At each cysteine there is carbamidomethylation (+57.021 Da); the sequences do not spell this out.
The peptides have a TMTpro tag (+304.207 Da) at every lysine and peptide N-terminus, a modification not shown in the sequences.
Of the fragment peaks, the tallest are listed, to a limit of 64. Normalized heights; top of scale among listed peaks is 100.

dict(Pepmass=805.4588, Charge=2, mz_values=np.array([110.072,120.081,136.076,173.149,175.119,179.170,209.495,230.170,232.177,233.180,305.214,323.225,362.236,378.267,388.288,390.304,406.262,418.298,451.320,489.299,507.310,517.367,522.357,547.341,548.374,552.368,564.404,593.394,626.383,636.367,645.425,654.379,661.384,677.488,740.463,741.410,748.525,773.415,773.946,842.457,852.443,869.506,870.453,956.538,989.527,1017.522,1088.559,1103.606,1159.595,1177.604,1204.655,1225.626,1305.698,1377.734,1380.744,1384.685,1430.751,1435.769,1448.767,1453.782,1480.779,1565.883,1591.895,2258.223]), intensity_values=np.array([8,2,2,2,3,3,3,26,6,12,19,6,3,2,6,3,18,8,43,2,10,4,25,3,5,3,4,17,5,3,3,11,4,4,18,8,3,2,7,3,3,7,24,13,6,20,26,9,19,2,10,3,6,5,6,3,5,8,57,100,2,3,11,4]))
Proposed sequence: TTFSEFAAK
Conf.: very strong, 99%
PTMs: only the fixed ones
Chemical formula: C62[13C]14H118N12[15N]4O21
Monoisotopic mass: 1608.9009 Da
Precursor error: +1.4 ppm
Matched intensity: 48%
Protein: Transcription elongation regulator 1 (TCERG1, A0A9F2QBM6)
Position in protein: 672-680
Observed mass: 1608.903 Da
Peak assignments: 451.32 y1; 522.36 y2; 593.39 y3; 740.46 y4; 869.51 y5; 956.54 y6; 1103.61 y7; 1204.66 y8; 406.26 b1; 507.31 b2; 654.38 b3; 741.41 b4; 870.45 b5; 1017.52 b6; 1088.56 b7; 1159.60 b8; 489.30 b2-H2O; 636.37 b3-H2O; 852.44 b5-H2O; 378.27 a1; 626.38 a3; 842.46 a5; 989.53 a6; 120.08 imm(F); 305.21 intact tag

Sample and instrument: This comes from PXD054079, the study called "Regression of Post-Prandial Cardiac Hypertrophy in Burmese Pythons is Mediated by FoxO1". Sample species: Python bivittatus. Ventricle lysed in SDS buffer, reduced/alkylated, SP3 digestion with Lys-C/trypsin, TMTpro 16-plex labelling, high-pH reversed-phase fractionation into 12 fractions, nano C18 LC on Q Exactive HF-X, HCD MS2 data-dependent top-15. Sample conditions: material: heart ventricle tissue; mixed: pooled feeding timepoints (TMT multiplex). The peptides come from proteins digested with trypsin. Instrument: Q Exactive HF-X. The peak lists were processed by MaxQuant, which moves fragments of known charge to their 1+ m/z.